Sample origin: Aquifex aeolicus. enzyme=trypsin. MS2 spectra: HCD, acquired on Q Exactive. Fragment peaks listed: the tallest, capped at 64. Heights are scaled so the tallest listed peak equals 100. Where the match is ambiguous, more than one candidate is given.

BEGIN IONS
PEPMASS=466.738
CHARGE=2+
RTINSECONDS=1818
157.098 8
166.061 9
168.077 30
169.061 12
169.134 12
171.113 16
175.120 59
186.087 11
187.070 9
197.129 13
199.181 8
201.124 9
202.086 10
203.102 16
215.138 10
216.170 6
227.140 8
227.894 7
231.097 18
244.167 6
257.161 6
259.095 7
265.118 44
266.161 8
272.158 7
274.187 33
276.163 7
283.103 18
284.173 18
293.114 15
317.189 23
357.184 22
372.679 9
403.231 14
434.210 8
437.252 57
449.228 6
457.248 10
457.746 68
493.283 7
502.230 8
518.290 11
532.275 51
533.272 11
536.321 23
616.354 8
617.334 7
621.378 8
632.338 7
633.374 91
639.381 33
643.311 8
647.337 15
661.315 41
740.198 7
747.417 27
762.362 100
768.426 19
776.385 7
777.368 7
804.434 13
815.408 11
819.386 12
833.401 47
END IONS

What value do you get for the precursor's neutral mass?
931.461 Da = 2 × (m/z − 1.00728).

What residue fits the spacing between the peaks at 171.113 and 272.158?
With a residue mass of 101.048, threonine (T) matches the gap of 101.045.

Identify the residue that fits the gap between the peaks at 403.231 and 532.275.
The gap comes to 129.044. The residue that fits is glutamate (E), residue mass 129.043.

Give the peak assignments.
175.12: y1 +R
274.19: y2 +V
403.23: y3 +E
532.28: y4 +E
661.32: y5 +E
762.36: y6 +T
171.11: b2 +GI
272.16: b3 +T
257.16: y2-17
643.31: y5-18
372.68: y6-18(2+)
244.17: a3

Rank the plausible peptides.
GITEEEVR (99%)
Apparently also in the isolation window: QGNPVYVR [z=2] - b2 186.09, y3 437.25, y4 536.32, y5 633.37, y6 747.42, y7 804.43